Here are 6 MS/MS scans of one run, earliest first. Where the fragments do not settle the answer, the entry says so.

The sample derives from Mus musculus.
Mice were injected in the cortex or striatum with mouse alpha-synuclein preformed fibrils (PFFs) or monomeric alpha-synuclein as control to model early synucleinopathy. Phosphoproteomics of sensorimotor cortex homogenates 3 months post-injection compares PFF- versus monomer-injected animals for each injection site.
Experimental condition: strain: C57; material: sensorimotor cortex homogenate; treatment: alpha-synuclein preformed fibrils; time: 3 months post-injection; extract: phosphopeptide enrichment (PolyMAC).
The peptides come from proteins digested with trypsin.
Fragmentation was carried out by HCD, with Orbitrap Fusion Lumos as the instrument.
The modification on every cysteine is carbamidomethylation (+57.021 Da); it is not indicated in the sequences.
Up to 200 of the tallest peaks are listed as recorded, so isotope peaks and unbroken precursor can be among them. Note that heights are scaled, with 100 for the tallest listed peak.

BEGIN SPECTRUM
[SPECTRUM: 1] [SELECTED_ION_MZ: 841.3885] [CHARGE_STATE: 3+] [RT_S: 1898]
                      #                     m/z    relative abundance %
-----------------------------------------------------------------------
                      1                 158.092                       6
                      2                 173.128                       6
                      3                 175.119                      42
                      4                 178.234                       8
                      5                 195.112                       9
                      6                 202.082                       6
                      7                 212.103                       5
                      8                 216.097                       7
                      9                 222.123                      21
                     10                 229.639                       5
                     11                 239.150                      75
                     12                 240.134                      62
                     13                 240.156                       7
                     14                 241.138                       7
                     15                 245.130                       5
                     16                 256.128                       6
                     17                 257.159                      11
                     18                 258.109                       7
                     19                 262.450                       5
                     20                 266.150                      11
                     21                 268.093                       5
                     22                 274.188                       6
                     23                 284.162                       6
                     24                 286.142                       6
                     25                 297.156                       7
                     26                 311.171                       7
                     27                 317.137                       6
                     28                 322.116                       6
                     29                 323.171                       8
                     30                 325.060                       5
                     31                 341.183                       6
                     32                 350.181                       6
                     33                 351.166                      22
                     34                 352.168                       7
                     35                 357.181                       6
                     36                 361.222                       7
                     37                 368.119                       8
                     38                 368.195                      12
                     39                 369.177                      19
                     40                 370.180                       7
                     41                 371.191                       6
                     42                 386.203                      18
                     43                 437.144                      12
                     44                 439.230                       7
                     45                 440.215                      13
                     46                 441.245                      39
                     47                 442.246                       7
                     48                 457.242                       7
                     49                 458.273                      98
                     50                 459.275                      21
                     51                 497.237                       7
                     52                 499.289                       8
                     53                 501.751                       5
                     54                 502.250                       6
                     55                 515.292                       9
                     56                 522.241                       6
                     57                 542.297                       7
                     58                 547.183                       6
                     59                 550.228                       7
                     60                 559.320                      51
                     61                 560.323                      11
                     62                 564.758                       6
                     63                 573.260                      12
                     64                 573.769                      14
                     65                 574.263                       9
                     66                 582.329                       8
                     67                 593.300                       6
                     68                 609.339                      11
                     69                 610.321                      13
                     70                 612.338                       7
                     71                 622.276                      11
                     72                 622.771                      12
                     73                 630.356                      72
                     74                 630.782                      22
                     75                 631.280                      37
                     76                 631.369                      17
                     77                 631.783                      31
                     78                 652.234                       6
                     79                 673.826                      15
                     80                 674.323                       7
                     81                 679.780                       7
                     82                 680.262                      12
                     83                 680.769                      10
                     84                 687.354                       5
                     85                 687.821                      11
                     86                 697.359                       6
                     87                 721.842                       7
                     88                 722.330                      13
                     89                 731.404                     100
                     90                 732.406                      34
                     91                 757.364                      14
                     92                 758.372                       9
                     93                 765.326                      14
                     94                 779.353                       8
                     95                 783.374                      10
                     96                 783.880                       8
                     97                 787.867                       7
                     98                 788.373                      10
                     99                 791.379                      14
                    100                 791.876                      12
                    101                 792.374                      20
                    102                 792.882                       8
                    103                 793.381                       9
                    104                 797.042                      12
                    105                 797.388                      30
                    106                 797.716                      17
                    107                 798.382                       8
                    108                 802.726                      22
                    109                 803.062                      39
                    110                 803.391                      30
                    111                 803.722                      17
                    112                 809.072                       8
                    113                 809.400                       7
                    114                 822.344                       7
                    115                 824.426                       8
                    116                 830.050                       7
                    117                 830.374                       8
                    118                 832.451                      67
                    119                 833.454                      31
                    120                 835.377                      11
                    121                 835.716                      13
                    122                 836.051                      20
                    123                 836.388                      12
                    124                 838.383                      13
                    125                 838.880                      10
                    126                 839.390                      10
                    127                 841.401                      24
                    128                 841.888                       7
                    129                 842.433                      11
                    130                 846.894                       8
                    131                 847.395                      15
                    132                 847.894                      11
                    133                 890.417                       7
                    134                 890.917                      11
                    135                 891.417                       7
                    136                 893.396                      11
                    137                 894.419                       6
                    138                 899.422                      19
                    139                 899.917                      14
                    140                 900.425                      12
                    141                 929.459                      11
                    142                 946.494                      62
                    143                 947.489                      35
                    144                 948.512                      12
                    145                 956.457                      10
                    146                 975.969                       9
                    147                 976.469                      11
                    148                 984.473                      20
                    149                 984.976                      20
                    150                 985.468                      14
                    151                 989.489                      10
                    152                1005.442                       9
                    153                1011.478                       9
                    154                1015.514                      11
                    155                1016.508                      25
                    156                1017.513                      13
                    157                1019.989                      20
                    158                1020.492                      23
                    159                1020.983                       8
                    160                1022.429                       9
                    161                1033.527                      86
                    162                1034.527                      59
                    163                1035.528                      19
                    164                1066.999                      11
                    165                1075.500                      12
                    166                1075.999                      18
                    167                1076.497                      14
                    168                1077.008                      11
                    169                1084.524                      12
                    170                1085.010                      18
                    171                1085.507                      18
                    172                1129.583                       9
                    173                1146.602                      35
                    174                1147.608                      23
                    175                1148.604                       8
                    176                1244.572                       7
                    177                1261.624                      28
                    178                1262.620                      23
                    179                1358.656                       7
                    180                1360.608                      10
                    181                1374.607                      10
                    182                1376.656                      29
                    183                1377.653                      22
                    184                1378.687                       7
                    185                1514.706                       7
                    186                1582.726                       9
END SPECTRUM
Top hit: QKEAGLS[Phospho]QSHDDLSNTTATPSVR (confidence 0.75) or QKEAGLSQS[Phospho]HDDLSNTTATPSVR (confidence 0.25)
Fragment ions under the best match:
158.092 → y1-NH3
175.119 → y1
202.082 → int. SN
216.097 → int. QS
229.639 → y4++
239.150 → b2-H2O
240.134 → b2-NH3
241.138 → b2-NH3 isotope
257.159 → b2
258.109 → int. EAG
266.150 → int. PSV-H2O
274.188 → y2
284.162 → int. PSV
361.222 → y3
368.119 → int. HDD
368.195 → b3-H2O
369.177 → b3-NH3
370.180 → b3-NH3 isotope
371.191 → int. EAGL
386.203 → b3
439.230 → b4-H2O
440.215 → b4-NH3
441.245 → y4-NH3
442.246 → y4-NH3 isotope
457.242 → b4
458.273 → y4
459.275 → y4 isotope
497.237 → b5-NH3
542.297 → y5-NH3
559.320 → y5
560.323 → y5 isotope
609.339 → b6-H2O
610.321 → b6-NH3
630.356 → y6
680.262 → b12-NH3++
680.769 → b12-NH3++ isotope
731.404 → y7
732.406 → y7 isotope
757.364 → y14++
792.374 → y15-NH3++
792.882 → y15-NH3++ isotope
793.381 → y15-NH3++ 2nd isotope
824.426 → b8-H3PO4
832.451 → y8
833.454 → y8 isotope
835.377 → precursor-H2O+++
835.716 → precursor-H2O+++ isotope
836.051 → precursor-H2O+++ 2nd isotope
836.388 → precursor-H2O+++ 3rd isotope
847.395 → b16-H3PO4++
847.894 → b16-H3PO4++ isotope
899.422 → y17-H3PO4++
899.917 → y17-H3PO4++ isotope
900.425 → y17-H3PO4++ 2nd isotope
929.459 → y9-NH3
946.494 → y9
984.473 → y19-H3PO4++
984.976 → y19-H3PO4++ isotope
1015.514 → y10-H2O
1016.508 → y10-NH3
1017.513 → y10-NH3 isotope
1019.989 → y20-H3PO4++
1020.492 → y20-H3PO4++ isotope
1033.527 → y10
1034.527 → y10 isotope
1035.528 → y10 2nd isotope
1075.999 → b21-H3PO4++
1076.497 → b21-H3PO4++ isotope
1077.008 → b21-H3PO4++ 2nd isotope
1129.583 → y11-NH3
1146.602 → y11
1147.608 → y11 isotope
1148.604 → y11 2nd isotope
1358.656 → y13-H2O
1376.656 → y13
1377.653 → y13 isotope

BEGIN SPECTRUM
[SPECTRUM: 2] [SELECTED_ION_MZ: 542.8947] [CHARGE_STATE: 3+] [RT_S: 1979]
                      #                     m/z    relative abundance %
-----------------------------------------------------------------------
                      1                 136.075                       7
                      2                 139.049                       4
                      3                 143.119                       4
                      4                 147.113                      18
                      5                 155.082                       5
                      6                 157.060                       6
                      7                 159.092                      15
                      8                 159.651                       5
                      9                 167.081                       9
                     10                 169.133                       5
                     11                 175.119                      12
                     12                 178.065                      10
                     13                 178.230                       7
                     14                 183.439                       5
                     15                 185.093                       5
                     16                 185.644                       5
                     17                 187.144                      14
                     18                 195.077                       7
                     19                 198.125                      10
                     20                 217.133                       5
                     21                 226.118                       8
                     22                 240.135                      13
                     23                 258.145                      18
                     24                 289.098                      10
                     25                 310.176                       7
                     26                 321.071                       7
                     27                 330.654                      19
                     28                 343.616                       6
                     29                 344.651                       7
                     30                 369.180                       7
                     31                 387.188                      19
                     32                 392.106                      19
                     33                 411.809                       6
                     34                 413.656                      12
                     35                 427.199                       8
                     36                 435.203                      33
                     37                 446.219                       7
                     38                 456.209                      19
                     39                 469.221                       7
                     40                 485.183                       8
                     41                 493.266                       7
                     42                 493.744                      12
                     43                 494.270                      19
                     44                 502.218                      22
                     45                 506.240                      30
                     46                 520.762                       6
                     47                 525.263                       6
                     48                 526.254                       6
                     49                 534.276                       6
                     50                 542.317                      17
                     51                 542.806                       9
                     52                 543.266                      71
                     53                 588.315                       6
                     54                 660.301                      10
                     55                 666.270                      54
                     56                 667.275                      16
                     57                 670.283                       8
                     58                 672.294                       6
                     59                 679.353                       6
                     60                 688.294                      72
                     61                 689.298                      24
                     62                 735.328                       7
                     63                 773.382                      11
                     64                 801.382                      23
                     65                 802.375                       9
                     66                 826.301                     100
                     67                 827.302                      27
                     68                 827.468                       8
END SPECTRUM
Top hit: KEEDWICCACQK (confidence 0.99)
Formula: C66H103N19O23S3; Theoretical neutral mass: 1625.6636 Da; Precursor mass error: -0.8 ppm; Matched intensity: 58%; Protein's organism: Mus musculus; Order taken from the database: K1-E2, C10-Q11
Fragment ions:
147.113 → y1
159.092 → immonium W
185.093 → b3-H2O++
240.135 → b2-H2O
258.145 → b2
289.098 → int. CQ
321.071 → int. CC
344.651 → b5++
369.180 → b3-H2O
387.188 → b3
392.106 → int. CCA
413.656 → y6++
435.203 → y3
502.218 → b4
506.240 → y4
660.301 → a5
666.270 → y5
667.275 → y5 isotope
670.283 → b5-H2O
688.294 → b5
689.298 → b5 isotope
773.382 → a6
801.382 → b6
826.301 → y6
827.302 → y6 isotope

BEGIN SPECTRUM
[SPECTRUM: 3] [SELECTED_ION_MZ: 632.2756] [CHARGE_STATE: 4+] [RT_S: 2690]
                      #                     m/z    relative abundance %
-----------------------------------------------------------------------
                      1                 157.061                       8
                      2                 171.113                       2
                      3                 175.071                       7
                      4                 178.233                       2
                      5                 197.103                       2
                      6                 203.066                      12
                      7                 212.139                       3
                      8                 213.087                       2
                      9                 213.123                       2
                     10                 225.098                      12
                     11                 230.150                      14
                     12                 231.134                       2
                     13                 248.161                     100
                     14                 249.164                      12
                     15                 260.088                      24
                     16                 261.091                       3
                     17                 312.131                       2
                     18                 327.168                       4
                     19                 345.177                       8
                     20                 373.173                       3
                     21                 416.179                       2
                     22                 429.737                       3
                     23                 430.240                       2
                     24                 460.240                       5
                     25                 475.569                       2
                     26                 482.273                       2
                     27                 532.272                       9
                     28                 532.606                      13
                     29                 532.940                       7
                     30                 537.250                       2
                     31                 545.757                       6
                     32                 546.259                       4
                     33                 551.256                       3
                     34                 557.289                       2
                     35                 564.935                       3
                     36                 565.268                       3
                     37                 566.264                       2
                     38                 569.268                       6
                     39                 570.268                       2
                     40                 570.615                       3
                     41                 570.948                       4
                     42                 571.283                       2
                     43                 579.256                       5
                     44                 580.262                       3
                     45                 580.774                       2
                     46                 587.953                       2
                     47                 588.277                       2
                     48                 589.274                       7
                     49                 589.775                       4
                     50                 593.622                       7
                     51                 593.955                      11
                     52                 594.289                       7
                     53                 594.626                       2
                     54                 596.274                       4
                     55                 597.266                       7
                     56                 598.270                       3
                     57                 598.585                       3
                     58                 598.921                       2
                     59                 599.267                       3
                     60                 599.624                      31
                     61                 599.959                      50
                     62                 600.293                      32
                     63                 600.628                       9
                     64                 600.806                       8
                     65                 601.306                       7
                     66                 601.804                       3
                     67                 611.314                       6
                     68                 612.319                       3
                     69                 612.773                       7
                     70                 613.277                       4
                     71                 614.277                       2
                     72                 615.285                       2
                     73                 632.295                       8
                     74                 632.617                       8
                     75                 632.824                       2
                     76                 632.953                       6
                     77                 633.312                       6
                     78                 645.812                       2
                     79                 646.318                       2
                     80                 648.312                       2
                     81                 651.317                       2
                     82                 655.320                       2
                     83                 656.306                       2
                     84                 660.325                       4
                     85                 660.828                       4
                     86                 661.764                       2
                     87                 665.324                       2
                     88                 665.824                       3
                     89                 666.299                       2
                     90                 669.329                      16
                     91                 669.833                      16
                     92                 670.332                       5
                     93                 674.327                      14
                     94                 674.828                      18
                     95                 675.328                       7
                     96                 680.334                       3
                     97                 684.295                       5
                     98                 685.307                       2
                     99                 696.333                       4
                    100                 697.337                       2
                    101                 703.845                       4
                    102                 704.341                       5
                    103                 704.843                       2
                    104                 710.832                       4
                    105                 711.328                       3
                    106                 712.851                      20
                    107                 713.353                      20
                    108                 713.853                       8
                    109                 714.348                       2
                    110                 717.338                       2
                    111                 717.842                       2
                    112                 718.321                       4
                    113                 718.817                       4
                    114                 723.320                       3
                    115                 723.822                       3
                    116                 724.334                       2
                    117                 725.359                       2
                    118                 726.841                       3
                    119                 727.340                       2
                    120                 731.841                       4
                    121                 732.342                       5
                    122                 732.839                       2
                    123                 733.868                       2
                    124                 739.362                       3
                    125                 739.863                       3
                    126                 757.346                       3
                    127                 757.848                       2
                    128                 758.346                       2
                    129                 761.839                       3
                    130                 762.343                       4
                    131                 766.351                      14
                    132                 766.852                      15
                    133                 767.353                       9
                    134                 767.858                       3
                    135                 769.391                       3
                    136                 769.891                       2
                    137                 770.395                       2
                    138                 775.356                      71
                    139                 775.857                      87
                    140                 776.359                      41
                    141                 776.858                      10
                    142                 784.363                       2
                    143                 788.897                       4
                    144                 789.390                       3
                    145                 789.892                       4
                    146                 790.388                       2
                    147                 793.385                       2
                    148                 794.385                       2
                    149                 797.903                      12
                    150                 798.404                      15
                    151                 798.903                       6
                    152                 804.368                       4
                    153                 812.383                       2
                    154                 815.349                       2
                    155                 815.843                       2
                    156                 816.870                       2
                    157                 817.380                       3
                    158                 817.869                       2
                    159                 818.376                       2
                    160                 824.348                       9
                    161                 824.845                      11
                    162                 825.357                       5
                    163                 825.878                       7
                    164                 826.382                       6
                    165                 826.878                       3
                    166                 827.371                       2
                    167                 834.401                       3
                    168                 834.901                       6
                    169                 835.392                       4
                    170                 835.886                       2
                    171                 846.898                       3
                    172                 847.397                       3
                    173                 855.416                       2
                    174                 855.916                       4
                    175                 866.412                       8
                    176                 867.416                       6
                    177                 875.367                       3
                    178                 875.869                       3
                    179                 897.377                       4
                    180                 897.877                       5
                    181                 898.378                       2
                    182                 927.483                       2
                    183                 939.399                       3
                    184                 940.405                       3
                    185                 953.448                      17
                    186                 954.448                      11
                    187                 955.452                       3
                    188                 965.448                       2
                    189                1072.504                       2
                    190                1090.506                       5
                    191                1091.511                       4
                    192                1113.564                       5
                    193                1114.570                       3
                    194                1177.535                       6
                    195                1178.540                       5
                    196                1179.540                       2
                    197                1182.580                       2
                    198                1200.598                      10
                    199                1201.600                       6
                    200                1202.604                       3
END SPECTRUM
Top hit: DPSEGSGPIGGHTRS[Phospho]PAQRSSS[Phospho]AK (confidence 0.15) or DPSEGSGPIGGHTRSPAQRSS[Phospho]S[Phospho]AK (confidence 0.10) or DPSEGSGPIGGHTRSPAQRS[Phospho]SS[Phospho]AK (confidence 0.10) or DPSEGSGPIGGHTRS[Phospho]PAQRSS[Phospho]SAK (confidence 0.05)
Fragment ions under the best match:
213.087 → b2
537.250 → b12-H2O++
665.824 → b14-H2O++
669.329 → y12-H3PO4++
669.833 → y12-H3PO4++ isotope
670.332 → y12-H3PO4++ 2nd isotope
674.828 → b14++
675.328 → b14++ isotope
718.321 → y12++
718.817 → y12++ isotope
793.385 → b17-H3PO4++
804.368 → y23+++
815.349 → y14++
815.843 → y14++ isotope
897.877 → b18-NH3++
898.378 → b18-NH3++ isotope

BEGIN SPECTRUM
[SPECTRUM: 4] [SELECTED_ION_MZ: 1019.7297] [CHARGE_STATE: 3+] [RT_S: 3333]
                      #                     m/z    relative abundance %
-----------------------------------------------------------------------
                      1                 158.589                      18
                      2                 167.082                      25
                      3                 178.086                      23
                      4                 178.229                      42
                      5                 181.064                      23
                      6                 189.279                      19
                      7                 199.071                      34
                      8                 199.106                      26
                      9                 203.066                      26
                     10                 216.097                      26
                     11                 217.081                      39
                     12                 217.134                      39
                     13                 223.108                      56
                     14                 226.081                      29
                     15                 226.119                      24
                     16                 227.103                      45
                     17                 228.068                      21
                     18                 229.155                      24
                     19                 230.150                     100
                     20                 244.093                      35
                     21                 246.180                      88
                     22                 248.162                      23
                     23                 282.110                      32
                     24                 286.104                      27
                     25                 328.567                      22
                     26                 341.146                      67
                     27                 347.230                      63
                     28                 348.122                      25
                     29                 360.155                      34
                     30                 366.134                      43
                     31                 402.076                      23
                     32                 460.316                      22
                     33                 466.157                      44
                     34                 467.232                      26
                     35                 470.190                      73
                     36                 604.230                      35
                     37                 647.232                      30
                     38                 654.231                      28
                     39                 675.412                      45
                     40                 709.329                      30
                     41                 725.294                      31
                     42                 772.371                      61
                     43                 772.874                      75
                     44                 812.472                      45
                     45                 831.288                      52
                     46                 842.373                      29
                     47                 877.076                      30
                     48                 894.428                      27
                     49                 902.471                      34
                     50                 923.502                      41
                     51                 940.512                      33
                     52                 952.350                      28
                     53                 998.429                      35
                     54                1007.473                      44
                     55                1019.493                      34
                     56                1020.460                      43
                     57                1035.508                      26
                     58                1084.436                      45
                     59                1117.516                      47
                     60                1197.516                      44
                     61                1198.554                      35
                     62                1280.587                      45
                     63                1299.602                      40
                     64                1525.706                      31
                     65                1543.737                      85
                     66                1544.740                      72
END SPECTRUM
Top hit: YS[Phospho]DTTDS[Phospho]DPENEPFDEDQHSQITKV (confidence 0.30) or YS[Phospho]DTT[Phospho]DSDPENEPFDEDQHSQITKV (confidence 0.15) or YS[Phospho]DT[Phospho]TDSDPENEPFDEDQHSQITKV (confidence 0.15) or YSDTT[Phospho]DS[Phospho]DPENEPFDEDQHSQITKV (confidence 0.15)
Fragment ions under the best match:
229.155 → y2-NH3
246.180 → y2
341.146 → int. PEN
347.230 → y3
348.122 → b3-H3PO4
360.155 → int. PFD
460.316 → y4
470.190 → int. PENE
675.412 → y6
772.371 → y13++
772.874 → y13++ isotope
812.472 → y7
923.502 → y8-NH3
940.512 → y8
1299.602 → y11
1525.706 → y13-H2O
1543.737 → y13
1544.740 → y13 isotope

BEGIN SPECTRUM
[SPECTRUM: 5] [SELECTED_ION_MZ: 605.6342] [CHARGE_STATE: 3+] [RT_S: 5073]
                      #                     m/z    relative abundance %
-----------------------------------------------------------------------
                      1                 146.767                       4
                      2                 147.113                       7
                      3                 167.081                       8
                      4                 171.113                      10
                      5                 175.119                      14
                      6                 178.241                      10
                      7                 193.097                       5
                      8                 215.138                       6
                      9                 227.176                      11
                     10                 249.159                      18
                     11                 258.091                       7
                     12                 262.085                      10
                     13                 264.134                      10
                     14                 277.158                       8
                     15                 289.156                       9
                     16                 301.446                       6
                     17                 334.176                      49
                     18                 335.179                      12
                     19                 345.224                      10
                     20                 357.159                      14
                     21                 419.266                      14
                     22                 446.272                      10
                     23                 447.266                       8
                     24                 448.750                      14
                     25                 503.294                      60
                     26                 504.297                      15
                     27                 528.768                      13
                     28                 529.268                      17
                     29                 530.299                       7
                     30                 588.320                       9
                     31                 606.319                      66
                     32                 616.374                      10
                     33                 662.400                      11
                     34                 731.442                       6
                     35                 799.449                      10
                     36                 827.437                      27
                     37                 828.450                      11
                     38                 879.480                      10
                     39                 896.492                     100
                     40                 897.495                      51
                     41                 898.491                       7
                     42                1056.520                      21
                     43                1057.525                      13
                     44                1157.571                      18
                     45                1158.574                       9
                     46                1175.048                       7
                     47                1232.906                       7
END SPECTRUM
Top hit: LGYILTCPS[Phospho]NLGTGLR (confidence 0.99)
Formula: C76H128N21O26PS; Theoretical neutral mass: 1813.8798 Da; Precursor mass error: +0.5 ppm; Matched intensity: 61%; Order taken from the database: L1-G2, I4-N10, G14-L15
Fragment ions:
171.113 → b2
175.119 → y1
215.138 → int. LT
227.176 → int. IL
258.091 → int. CP
262.085 → int. TC
334.176 → b3
335.179 → b3 isotope
345.224 → y3
446.272 → y4
448.750 → y9-H3PO4++
503.294 → y5
504.297 → y5 isotope
528.768 → y10-H3PO4++
616.374 → y6
799.449 → y8-H3PO4
896.492 → y9-H3PO4
897.495 → y9-H3PO4 isotope
898.491 → y9-H3PO4 2nd isotope
1056.520 → y10-H3PO4
1057.525 → y10-H3PO4 isotope
1157.571 → y11-H3PO4
1158.574 → y11-H3PO4 isotope

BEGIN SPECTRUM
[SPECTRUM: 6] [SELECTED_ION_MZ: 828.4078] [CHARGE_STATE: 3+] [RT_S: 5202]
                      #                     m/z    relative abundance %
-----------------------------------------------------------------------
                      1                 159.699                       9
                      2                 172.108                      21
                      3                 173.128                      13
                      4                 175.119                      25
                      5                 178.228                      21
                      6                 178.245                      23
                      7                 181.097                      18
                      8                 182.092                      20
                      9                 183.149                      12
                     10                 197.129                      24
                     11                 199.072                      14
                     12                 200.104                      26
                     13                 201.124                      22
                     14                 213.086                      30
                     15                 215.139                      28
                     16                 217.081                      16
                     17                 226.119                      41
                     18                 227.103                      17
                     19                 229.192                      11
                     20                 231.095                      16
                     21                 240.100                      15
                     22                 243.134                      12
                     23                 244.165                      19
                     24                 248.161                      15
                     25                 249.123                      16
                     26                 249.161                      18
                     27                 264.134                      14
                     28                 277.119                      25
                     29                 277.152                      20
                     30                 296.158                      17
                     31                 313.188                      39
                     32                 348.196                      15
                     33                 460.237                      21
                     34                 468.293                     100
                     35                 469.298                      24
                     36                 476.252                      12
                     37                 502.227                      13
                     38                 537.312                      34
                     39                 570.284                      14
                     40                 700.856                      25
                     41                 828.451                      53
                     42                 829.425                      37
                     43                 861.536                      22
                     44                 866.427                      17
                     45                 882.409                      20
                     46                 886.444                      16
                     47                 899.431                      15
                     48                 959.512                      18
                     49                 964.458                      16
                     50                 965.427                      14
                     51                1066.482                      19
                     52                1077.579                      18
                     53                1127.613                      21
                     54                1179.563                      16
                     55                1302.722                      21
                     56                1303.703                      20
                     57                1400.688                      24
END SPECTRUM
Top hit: QALYLMFDTPQESPVKS[Phospho]PPVR (confidence 0.90)
Formula: C109H172N27O35PS; Theoretical neutral mass: 2482.1967 Da; Precursor mass error: +1.9 ppm; Matched intensity: 48%; Protein's organism: Mus musculus; Order taken from the database: Q1-A2, L5-M6, F7-T9, P10-S13, P14-S17, P18-V20
Fragment ions:
172.108 → a2
175.119 → y1
182.092 → b2-H2O
197.129 → int. PV
199.072 → int. DT-H2O
200.104 → b2
217.081 → int. DT
226.119 → int. PQ
296.158 → b3-NH3
313.188 → b3
468.293 → y4
469.298 → y4 isotope
476.252 → b4
537.312 → y5-H3PO4
700.856 → y12++
861.536 → y8-H3PO4
882.409 → y15++
959.512 → y8
964.458 → b8-H2O
965.427 → b8-NH3
1066.482 → b9-NH3
1302.722 → y12-H3PO4
1400.688 → y12